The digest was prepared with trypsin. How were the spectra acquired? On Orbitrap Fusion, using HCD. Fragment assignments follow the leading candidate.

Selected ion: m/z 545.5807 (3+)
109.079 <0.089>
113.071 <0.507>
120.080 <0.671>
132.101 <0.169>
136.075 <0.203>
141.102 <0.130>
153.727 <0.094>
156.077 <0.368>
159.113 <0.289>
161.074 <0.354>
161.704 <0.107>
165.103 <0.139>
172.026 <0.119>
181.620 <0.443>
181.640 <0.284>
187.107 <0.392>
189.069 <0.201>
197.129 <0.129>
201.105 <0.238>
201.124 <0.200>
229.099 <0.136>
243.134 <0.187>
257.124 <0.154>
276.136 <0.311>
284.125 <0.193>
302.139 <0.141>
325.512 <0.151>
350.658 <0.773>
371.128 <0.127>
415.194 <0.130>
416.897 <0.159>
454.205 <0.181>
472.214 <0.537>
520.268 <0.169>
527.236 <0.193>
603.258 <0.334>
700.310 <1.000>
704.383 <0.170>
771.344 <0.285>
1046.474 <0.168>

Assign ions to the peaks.
F immonium at 120.080; y1 at 156.077; internal-SV-CO at 159.113; a2 at 161.074; internal-SV at 187.107; b2 at 189.069; internal-PM-CO at 201.105; internal-PM at 229.099; y2 at 257.124; internal-FQ at 276.136; y7²⁺ at 350.658; y4 at 415.194; y5-H2O at 454.205; y5 at 472.214; y6 at 603.258; y7 at 700.310; y8 at 771.344; y10 at 1046.474

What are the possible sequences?
GMVDSVFQAPMGTGTH
Confidence in the match: 99%
Next best: none

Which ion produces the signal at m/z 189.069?
That peak, m/z 189.069, is b2: the first 2 residues (GM), charge 1+.

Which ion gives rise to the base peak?
m/z 700.310 = y7; the last 7 residues (PMGTGTH), charge 1+.

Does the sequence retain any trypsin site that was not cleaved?
The peptide contains none.

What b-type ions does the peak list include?
b2.